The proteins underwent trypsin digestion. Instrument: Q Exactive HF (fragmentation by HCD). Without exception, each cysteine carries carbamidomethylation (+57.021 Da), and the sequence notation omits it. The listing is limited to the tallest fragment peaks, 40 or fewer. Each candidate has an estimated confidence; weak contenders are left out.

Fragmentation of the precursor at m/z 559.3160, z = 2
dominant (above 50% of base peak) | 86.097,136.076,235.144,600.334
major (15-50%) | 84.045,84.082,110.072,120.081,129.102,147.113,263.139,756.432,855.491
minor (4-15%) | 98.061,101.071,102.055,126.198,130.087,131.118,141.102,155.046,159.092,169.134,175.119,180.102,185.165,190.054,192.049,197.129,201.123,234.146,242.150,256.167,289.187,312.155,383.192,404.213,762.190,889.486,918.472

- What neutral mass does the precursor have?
  1116.617 Da, the result of (m/z minus 1.00728) times 2.

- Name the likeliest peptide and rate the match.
  1. VYVGVPVDAAK, 0.99

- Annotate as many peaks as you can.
  84.082 K-17 immonium | 129.102 y1-18 | 130.087 y1-17 | 136.076 Y immonium | 147.113 y1 | 169.134 VP-28 internal | 197.129 VP internal | 201.123 y2-17 | 235.144 a2 | 256.167 VGV internal | 263.139 b2 | 289.187 y3 | 312.155 PVD internal | 383.192 PVDA internal | 404.213 y4 | 600.334 y6 | 855.491 y9

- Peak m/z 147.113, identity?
  The annotation at m/z 147.113 is y1, which stands for the last residue (K), charge 1+.

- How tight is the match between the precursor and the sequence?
  Theoretical m/z = 559.3162, thus error = -0.4 ppm.

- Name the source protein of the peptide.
  Filamin-A (cher, Q9VEN1), residues 732 to 742.

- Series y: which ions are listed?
  y1, y3, y4, y6 and y9.